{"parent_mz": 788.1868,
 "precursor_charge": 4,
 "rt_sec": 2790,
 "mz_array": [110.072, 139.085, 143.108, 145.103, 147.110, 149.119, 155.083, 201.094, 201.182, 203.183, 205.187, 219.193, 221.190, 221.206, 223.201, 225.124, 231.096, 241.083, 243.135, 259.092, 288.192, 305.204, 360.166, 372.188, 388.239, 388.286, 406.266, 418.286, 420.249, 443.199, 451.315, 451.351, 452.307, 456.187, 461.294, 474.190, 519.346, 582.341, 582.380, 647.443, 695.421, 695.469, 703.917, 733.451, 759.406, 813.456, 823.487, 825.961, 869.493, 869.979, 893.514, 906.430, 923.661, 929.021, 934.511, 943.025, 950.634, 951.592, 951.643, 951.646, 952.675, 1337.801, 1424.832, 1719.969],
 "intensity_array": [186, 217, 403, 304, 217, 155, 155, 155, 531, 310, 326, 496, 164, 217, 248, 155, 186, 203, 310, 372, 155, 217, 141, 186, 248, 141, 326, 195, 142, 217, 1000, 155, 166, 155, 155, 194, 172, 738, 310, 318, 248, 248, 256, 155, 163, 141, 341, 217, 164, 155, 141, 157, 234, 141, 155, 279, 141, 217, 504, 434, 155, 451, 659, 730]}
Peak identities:
* 451.315 = y1
* 823.487 = y4
* 406.266 = b1
* 519.346 = b2
* 951.646 = b3
* 1337.801 = b7
* 1424.832 = b8
* 825.961 = b10(2+)
* 869.493 = b11(2+)
* 943.025 = b12(2+)
* 703.917 = b8-H2O(2+)
* 1719.969 = b11-H2O
* 934.511 = b12-NH3(2+)
* 923.661 = a3
Leading candidate: (itraq8)-TLK(itraq8)PGTMSPESFLEEAQIMK(itraq8)
Match probability: 99%
Modifications: an iTRAQ 8-plex tag on the N-terminus, an iTRAQ 8-plex tag on K3 and an iTRAQ 8-plex tag on K20
Mass error: -3.1 ppm
Bond coverage: 10 of 19
From protein: Tyrosine-protein kinase (FYN, A0ABI7VWB0)
Residues: 299-318
Taxon: Felis catus
Stretches of unproven order: P4-M7, P9-E10, L13-A16, Q17-M19

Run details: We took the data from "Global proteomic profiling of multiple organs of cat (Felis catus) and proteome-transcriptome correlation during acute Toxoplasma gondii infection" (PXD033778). The sample was taken from Felis catus. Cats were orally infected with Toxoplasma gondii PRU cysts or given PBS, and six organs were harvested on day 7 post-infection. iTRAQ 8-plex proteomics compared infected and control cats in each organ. Tissue lysed in urea/thiourea, trypsin digestion, 8-plex iTRAQ labelling, SCX into 20 fractions, nanoLC on C18, TripleTOF 5600 data-dependent acquisition. Sample conditions: time: 7 days post-infection. Proteins were digested with trypsin. What were the spectra measured on? TripleTOF 5600.